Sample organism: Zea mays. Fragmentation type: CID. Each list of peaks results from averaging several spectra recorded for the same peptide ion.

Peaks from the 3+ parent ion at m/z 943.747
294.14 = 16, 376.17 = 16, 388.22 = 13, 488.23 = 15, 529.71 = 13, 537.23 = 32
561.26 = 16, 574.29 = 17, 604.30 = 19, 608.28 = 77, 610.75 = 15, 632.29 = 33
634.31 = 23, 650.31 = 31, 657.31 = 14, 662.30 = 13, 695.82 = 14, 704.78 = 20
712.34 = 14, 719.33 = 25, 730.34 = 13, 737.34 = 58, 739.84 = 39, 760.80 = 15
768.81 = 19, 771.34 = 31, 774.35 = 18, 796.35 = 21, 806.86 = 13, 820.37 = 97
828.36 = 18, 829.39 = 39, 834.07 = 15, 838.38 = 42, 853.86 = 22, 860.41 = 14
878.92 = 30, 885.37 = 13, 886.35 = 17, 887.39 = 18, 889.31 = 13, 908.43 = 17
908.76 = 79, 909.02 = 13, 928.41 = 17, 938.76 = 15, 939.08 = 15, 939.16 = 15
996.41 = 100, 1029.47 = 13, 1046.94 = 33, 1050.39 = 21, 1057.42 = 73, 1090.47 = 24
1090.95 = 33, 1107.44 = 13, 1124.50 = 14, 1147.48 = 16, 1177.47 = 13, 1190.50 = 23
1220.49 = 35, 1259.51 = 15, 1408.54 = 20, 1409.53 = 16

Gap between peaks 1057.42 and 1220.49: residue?
The peaks are 163.07 apart, matching tyrosine (Y) with residue mass 163.06.

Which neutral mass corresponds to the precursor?
Mass (neutral) 2828.219 Da, computed as (m/z − 1.00728) × 3.

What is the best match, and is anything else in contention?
{"GTYGASLSTPGMGLQGMYDGGGYSMAGSR": "high, 99%"}

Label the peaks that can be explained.
996.41 y20(2+); 820.37 b9-H2O; 608.28 y6; 1057.42 y11; 737.34 b8; 838.38 b9; 1220.49 y12; 632.29 b7-H2O; 1090.95 y22(2+) 13C; 1046.94 y21(2+); 537.23 b6; 650.31 b7; 771.34 y7; 719.33 b8-H2O; 1090.47 y22(2+); 1190.50 y24(2+); 853.86 y17(2+); 704.78 y14(2+); 1408.54 y14; 768.81 y15(2+); 828.36 y8; 1409.53 y14 13C; 294.14 a3; 610.75 y12(2+); 885.37 y9

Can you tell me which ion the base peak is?
The peak at m/z 996.41 comes from y20(2+), that is, the last 20 residues (PGMGLQGMYDGGGYSMAGSR), charge 2+.

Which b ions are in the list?
b6, b7, b8 and b9.